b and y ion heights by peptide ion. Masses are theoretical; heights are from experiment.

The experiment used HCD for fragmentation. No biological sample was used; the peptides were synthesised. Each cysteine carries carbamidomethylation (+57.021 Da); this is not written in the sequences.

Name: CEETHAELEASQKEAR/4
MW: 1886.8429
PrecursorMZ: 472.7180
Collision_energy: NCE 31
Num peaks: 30
175.119 35 y1
240.133 9 y6+++
246.156 83 y2
290.081 60 b2
329.118 34 b5++
359.696 26 y6++
375.199 100 y3
395.214 89 y7++
419.123 11 b3
429.158 31 b7++
456.900 77 y12+++
459.736 33 y8++
485.700 27 b8++
490.583 51 y13+++
503.294 99 y4
516.278 87 y9++
533.597 49 y14+++
550.222 33 b9++
576.611 48 y15+++
580.799 64 y10++
585.740 9 b10++
616.318 82 y11++
631.352 41 y5
684.847 23 y12++
718.384 41 y6
735.371 12 y13++
789.421 33 y7
857.309 12 b7
918.464 10 y8
970.393 7 b8

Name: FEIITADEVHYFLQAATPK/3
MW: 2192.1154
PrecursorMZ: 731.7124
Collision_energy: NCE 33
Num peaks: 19
147.113 11 y1
244.166 63 y2
277.118 100 b2
345.213 10 y3
390.202 23 b3
487.287 3 y5
588.314 9 y10++
615.346 6 y6
702.370 4 y12++
728.430 6 y7
759.883 6 y13++
795.402 14 y14++
845.925 44 y15++
875.499 13 y8
902.467 32 y16++
959.009 22 y17++
1038.562 15 y9
1175.621 14 y10
1274.689 5 y11

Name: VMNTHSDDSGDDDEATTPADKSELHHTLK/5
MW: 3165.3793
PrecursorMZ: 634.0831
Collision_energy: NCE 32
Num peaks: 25
147.113 14 y1
231.116 11 b2
260.197 5 y2
361.245 9 y3
459.249 12 y12+++
498.303 11 y4
546.812 8 y9++
550.293 3 y15+++
604.325 6 y10++
635.362 8 y5
637.733 7 b12++
639.844 5 y11++
688.370 100 y12++
695.247 11 b13++
738.894 25 y13++
748.446 4 y6
759.768 4 b14++
789.418 28 y14++
824.936 21 y15++
889.458 5 y16++
941.416 4 y26+++
946.971 3 y17++
964.521 8 y8
1092.616 5 y9
1375.733 4 y12

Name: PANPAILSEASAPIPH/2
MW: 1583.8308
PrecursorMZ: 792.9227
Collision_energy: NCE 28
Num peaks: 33
156.077 8 y1
169.097 31 b2
253.130 100 y2
283.140 96 b3
366.214 2 y3
380.193 6 b4
451.230 28 b5
463.266 26 y4
511.269 1 y10++
534.303 10 y5
564.314 31 b6
567.811 1 y11++
603.330 1 y12++
621.336 9 y6
651.856 13 y13++
677.398 15 b7
692.373 12 y7
708.878 5 y14++
764.430 4 b8
821.415 8 y8
893.473 3 b9
908.447 32 y9
964.510 4 b10
1021.531 41 y10
1051.542 3 b11
1122.579 5 b12
1134.615 15 y11
1205.652 5 y12
1219.632 1 b13
1302.705 38 y13
1332.716 5 b14
1416.748 5 y14
1487.785 1 y15

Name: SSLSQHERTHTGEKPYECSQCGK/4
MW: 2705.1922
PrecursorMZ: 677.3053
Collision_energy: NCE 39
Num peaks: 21
147.113 31 y1
175.071 59 b2
204.134 51 y2
288.155 14 b3
364.165 100 y3
564.726 44 y9++
579.255 58 y5
628.774 16 y10++
661.316 22 b12++
689.639 16 y17+++
725.837 17 b13++
735.325 16 y18+++
738.999 17 b19+++
739.286 70 y6
772.329 35 y13++
789.885 29 b14++
807.022 28 y20+++
868.329 55 y7
1031.392 46 y8
1128.445 90 y9
1163.555 15 b10